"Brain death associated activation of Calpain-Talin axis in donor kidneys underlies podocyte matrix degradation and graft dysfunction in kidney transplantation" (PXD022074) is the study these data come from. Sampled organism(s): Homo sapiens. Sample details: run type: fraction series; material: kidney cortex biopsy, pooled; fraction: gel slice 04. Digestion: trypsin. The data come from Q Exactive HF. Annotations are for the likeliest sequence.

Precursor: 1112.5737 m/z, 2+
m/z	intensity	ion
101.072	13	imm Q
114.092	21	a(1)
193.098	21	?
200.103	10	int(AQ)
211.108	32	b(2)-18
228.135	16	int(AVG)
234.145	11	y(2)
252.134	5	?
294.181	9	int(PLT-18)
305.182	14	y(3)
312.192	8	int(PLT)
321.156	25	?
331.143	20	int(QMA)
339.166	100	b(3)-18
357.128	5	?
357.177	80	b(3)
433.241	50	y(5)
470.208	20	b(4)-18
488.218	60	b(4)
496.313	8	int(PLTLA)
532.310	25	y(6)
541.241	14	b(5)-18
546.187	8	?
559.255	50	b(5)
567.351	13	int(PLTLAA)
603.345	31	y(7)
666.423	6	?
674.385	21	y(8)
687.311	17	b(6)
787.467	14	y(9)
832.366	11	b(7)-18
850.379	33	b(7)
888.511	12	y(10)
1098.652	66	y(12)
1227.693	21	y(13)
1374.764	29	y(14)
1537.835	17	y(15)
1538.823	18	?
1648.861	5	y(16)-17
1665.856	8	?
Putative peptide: [Acetyl]-VSQMAQYFEPLTLAAVGAASK - probable
Modifications: acetylation on the N-terminus; Calculated monoisotopic mass: 2223.1246 Da; Bonds covered: 15 of 20; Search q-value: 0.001; Protein match: Talin-1 (TLN1, Q9Y490); Organism: Homo sapiens; Measured neutral mass: 2223.133 Da; Residues whose order the peaks leave open: V1-Q3, P10-L11, G17-A18, S20-K21